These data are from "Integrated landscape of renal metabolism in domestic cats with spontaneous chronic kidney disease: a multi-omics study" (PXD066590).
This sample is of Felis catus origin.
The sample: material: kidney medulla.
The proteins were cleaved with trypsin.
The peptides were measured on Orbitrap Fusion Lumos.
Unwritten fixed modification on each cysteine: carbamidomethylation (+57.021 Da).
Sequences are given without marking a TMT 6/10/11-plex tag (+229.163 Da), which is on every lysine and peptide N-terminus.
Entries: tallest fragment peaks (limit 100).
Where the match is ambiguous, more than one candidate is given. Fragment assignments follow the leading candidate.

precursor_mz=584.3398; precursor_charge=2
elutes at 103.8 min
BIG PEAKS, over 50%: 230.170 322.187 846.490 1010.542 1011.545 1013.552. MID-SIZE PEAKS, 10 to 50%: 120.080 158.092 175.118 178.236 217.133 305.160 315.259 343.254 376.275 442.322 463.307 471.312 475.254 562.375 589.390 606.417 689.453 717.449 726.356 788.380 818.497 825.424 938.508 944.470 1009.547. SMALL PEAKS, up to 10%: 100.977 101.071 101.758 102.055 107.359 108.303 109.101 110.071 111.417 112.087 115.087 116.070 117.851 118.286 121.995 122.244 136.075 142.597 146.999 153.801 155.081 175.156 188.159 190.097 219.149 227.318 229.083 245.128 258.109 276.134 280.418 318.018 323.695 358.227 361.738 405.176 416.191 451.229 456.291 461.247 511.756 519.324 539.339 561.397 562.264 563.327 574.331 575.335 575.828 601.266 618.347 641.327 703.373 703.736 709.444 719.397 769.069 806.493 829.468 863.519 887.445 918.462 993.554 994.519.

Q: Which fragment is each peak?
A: 175.118 (y1), 322.187 (y2), 451.229 (y3), 726.356 (y5), 825.424 (y6), 343.254 (b1), 442.322 (b2), 589.390 (b3), 717.449 (b4), 846.490 (b5), 993.554 (b6), 158.092 (y1-NH3), 305.160 (y2-NH3), 562.264 (y4-NH3), 829.468 (b5-NH3), 315.259 (a1), 561.397 (a3), 689.453 (a4), 818.497 (a5), 575.335 (parent-H2O 2+), 575.828 (parent-NH3 2+), 258.109 (int(QE)), 276.134 (int(FQ)), 405.176 (int(FQE)), 101.071 (Q immonium), 102.055 (E immonium), 112.087 (R-NH3 immonium), 120.080 (F immonium), 230.170 (whole tag)

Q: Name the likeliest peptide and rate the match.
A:
* IVFQEFR, probability 99%

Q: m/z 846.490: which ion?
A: The ion observed at m/z 846.490 is b5. It represents the first 5 residues (IVFQE), charge 1+.